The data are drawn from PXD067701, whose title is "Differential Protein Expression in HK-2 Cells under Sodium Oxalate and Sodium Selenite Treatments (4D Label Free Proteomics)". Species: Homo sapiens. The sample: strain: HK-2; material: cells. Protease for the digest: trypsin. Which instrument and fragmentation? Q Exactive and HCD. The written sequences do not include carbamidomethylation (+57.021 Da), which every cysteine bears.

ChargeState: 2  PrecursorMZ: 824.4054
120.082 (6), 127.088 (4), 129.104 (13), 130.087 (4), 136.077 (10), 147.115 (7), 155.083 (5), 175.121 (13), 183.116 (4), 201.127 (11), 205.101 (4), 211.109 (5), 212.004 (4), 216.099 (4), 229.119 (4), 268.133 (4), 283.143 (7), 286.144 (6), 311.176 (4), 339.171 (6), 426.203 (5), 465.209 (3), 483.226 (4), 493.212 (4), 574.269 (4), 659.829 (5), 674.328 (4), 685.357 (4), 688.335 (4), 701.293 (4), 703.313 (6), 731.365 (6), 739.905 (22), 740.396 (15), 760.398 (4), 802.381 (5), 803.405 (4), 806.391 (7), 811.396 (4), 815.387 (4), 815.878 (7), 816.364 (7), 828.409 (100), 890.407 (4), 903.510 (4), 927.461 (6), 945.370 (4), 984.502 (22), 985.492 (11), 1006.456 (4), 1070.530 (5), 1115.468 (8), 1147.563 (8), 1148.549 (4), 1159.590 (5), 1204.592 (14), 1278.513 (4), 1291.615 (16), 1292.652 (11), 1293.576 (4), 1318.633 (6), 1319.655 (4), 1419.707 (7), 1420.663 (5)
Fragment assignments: 175.121 y1 +R, 674.328 y5, 731.365 y6 +G, 828.409 y7 +P, 927.461 y8 +V, 984.502 y9 +G, 1147.563 y10 +Y, 1204.592 y11 +G, 1291.615 y12 +S, 1419.707 y14 +GA, 229.119 b2 +EV, 286.144 b3 +G, 811.396 y7-NH3, 211.109 b2-H2O, 268.133 b3-H2O, 339.171 b4-H2O, 426.203 b5-H2O, 483.226 b6-H2O, 703.313 b8-H2O, 802.381 b9-H2O, 201.127 a2, 815.387 p-H2O^2, 815.878 p-NH3^2, 127.088 PG-CO internal, 155.083 PG internal, 216.099 GAS internal, 311.176 GVPG internal, 136.077 Y immonium
Likeliest peptide: EVGASGYGVPGPTWDR
P(correct): 0.99
Also possible: none
Formula: C73H106N20O24
Calculated mass: 1646.7689 Da
Mass error: +16.6 ppm
Share of listed intensity explained: 58%
Bond coverage: 11 of 15
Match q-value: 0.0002
Protein: ATP-dependent RNA helicase A (DHX9, Q08211)
Taxon: Homo sapiens
Neutral mass: 1646.796 Da
Peptide ends: one end was not made by the enzyme
Order taken from the database: E1-V2, P12-D15